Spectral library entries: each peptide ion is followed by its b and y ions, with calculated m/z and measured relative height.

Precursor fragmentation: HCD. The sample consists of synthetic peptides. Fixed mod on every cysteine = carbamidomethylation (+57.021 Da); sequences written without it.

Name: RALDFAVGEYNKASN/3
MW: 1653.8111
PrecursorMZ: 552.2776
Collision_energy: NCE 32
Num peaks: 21
133.061 16 y1
220.093 5 y2
337.685 4 b6 2+
348.669 3 y6 2+
387.219 2 b7 2+
415.730 1 b8 2+
419.225 8 y4
456.257 27 b4
533.268 13 y5
603.325 39 b5
674.362 100 b6
696.331 16 y6
718.370 3 b13 2+
761.886 2 b14 2+
773.430 15 b7
825.374 3 y7
830.452 8 b8
882.395 17 y8
959.495 6 b9
981.464 2 y9
1236.601 1 b11

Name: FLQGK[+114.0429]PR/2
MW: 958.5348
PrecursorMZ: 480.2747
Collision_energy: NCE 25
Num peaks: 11
261.160 33 b2
272.172 19 y2
350.198 28 y5 2+
389.218 14 b3
406.741 20 y6 2+
446.240 1 b4
514.310 5 y3
571.331 67 y4
688.378 7 b5
699.390 100 y5
812.474 6 y6

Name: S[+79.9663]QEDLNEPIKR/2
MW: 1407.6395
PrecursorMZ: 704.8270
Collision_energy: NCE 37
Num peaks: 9
175.119 66 y1
303.214 11 y2
435.264 6 y7 2+
513.351 100 y4
642.393 32 y5
756.436 73 y6
869.520 56 y7
984.547 84 y8
1113.590 41 y9

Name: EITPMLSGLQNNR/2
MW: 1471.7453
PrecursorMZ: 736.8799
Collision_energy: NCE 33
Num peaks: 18
175.119 4 y1
243.134 25 b2
289.162 4 y2
344.182 6 b3
403.205 8 y3
451.246 2 y8 2+
516.766 2 y9 2+
531.263 15 y4
565.293 48 y10 2+
572.275 2 b5
615.817 13 y11 2+
644.347 6 y5
701.369 40 y6
788.401 92 y7
901.485 64 y8
1032.526 25 y9
1129.578 100 y10
1230.626 16 y11

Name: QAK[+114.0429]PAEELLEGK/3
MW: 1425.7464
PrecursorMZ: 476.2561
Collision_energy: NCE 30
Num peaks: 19
147.113 10 y1
200.103 7 b2
204.134 78 y2
280.176 6 y5 2+
333.177 60 y3
370.190 3 b6 2+
442.241 18 b3
446.261 100 y4
493.264 13 y9 2+
559.345 73 y5
610.331 4 b5
614.333 12 y10 2+
688.388 64 y6
739.373 5 b6
817.430 26 y7
868.416 7 b7
888.467 12 y8
981.500 3 b8
985.520 16 y9

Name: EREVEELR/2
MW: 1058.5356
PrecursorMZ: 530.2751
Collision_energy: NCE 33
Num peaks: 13
175.119 70 y1
286.151 11 b2
288.203 100 y2
415.194 11 b3
417.246 17 y3
465.754 20 y7 2+
514.262 7 b4
546.288 12 y4
643.305 34 b5
645.357 18 y5
772.347 97 b6
774.399 24 y6
885.431 19 b7

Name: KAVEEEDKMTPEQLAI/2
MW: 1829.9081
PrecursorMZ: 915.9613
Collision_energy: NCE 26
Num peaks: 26
132.102 2 y1
200.139 9 b2
203.139 8 y2
299.208 18 b3
316.223 5 y3
428.250 14 b4
444.282 8 y4
557.293 13 b5
581.276 2 b10 2+
670.377 49 y6
686.336 14 b6
694.324 8 b12 2+
758.353 48 b13 2+
771.425 10 y7
814.895 91 b14 2+
850.414 100 b15 2+
902.465 2 y8
929.457 10 b8
1030.560 6 y9
1060.498 12 b9
1145.587 5 y10
1161.546 42 b10
1274.630 5 y11
1387.641 5 b12
1403.672 3 y12
1532.715 2 y13

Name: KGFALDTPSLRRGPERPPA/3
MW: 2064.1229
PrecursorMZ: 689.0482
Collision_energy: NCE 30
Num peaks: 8
284.160 18 y3
632.340 36 b6
666.878 18 y12 2+
717.402 100 y13 2+
774.916 18 y14 2+
831.458 18 y15 2+
866.976 18 y16 2+
969.021 27 y18 2+

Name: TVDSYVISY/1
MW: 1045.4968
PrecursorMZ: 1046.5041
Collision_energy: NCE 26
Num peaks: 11
201.123 14 b2
269.113 11 y2
316.150 19 b3
382.197 6 y3
403.182 20 b4
481.266 6 y4
566.246 76 b5
644.329 3 y5
665.314 100 b6
778.398 26 b7
865.430 10 b8

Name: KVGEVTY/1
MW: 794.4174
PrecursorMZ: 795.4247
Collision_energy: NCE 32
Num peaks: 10
182.081 7 y1
228.171 16 b2
283.129 54 y2
285.192 8 b3
382.197 8 y3
414.235 46 b4
513.303 100 b5
568.261 6 y5
614.351 47 b6
667.330 7 y6

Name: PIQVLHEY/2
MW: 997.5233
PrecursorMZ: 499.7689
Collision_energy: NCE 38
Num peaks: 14
182.081 21 y1
211.144 32 b2
311.124 4 y2
339.203 46 b3
344.711 13 b6 2+
409.232 2 b7 2+
438.271 37 b4
448.183 100 y3
551.355 14 b5
561.267 25 y4
660.335 11 y5
688.414 3 b6
788.394 11 y6
901.478 10 y7

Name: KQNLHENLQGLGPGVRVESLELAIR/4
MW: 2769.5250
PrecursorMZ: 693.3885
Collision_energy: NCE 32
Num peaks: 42
175.119 18 y1
257.161 2 b2
288.203 2 y2
311.177 8 b5 2+
359.240 4 y3
371.204 2 b3
375.698 14 b6 2+
432.720 47 b7 2+
472.324 11 y4
480.284 5 y13 3+
484.288 5 b4
489.262 23 b8 2+
499.291 2 y14 3+
553.291 13 b9 2+
581.802 14 b10 2+
593.351 6 y10 2+
601.367 4 y5
621.347 10 b5
638.344 5 b11 2+
642.885 1 y11 2+
666.855 2 b12 2+
671.396 5 y12 2+
714.451 1 y6
719.922 38 y13 2+
748.433 81 y14 2+
750.389 5 b6
763.089 6 y21 3+
800.783 1 y22 3+
801.483 4 y7
804.975 19 y15 2+
828.450 2 b23 3+
833.486 100 y16 2+
864.432 5 b7
881.484 3 y24 3+
897.515 38 y17 2+
930.525 1 y8
954.057 9 y18 2+
977.516 6 b8
1011.079 8 y19 2+
1029.594 2 y9
1075.600 5 y20 2+
1162.596 1 b10

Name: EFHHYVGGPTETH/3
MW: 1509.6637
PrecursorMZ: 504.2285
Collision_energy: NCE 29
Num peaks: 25
156.077 92 y1
257.124 41 y2
292.637 71 y5 2+
321.148 16 y6 2+
349.659 3 y7 2+
357.653 16 b5 2+
386.167 14 y3
407.188 15 b6 2+
414.177 13 b3
435.698 5 b7 2+
464.209 10 b8 2+
487.215 31 y4
549.254 11 y10 2+
551.236 28 b4
584.267 32 y5
617.784 16 y11 2+
641.289 18 y6
691.318 5 y12 2+
698.310 100 y7
714.299 29 b5
797.379 9 y8
813.368 8 b6
870.389 4 b7
927.411 10 b8
960.442 5 y9